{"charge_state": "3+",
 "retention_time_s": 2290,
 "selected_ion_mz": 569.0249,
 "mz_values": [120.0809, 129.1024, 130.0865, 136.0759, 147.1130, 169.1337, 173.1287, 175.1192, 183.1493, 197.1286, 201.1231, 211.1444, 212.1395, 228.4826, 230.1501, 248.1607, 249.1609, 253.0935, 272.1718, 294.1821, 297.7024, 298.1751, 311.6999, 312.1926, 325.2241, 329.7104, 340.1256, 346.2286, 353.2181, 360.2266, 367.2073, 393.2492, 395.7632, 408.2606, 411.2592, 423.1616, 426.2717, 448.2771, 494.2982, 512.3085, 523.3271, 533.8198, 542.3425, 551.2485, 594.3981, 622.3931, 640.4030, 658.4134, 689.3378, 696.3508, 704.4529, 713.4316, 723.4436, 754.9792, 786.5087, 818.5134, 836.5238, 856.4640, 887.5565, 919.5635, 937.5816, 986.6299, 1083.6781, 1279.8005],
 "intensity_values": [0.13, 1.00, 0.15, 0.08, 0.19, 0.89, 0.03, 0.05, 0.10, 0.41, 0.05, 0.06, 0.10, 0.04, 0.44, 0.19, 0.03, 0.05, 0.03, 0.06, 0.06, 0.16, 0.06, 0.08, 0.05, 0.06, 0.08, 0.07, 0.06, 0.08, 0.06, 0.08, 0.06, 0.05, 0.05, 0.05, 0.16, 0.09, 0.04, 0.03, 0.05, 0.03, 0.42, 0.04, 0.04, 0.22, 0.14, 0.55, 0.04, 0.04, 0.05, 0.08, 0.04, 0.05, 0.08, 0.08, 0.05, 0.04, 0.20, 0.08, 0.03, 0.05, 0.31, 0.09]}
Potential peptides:
#1 PVTKPVPVTKPITVTK, probability 99%
Modified residues: none; Theoretical neutral mass: 1704.0549 Da; Error: -1.2 ppm; Intensity explained: 84%; Species: Homo sapiens; Neutral mass: 1704.053 Da
Peak labels:
- y1-H2O, 129.1024
- y1-NH3, 130.0865
- y1, 147.1130
- a2, 169.1337
- internal VT-CO, 173.1287
- internal PI-CO, 183.1493
- b2, 197.1286
- internal VT, 201.1231
- internal PI, 211.1444
- y2-H2O, 230.1501
- y2, 248.1607
- internal PVP, 294.1821
- b3, 298.1751
- b6^2+, 311.6999
- internal PIT, 312.1926
- internal KPV, 325.2241
- y6^2+, 329.7104
- b7^2+, 360.2266
- internal PVPV, 393.2492
- b4-H2O, 408.2606
- internal PITV, 411.2592
- b4, 426.2717
- y4, 448.2771
- internal PVPVT, 494.2982
- internal PITVT, 512.3085
- b5, 523.3271
- y10^2+, 542.3425
- a6, 594.3981
- b6, 622.3931
- y12^2+, 640.4030
- y6, 658.4134
- y13^2+, 704.4529
- y14^2+, 754.9792
- y7, 786.5087
- b8, 818.5134
- y8, 887.5565
- b9, 919.5635
- y9, 986.6299
- y10, 1083.6781
- y12, 1279.8005

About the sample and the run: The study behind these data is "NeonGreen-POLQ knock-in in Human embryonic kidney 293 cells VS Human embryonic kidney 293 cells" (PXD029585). The biological source of the sample is Homo sapiens. Conditions of this sample: strain: HEK-293T; material: nuclear extract; extract: mNeonGreen-Trap immunoprecipitation. Proteins were proteolysed with trypsin. Run on Orbitrap Exploris 480, fragmented with HCD.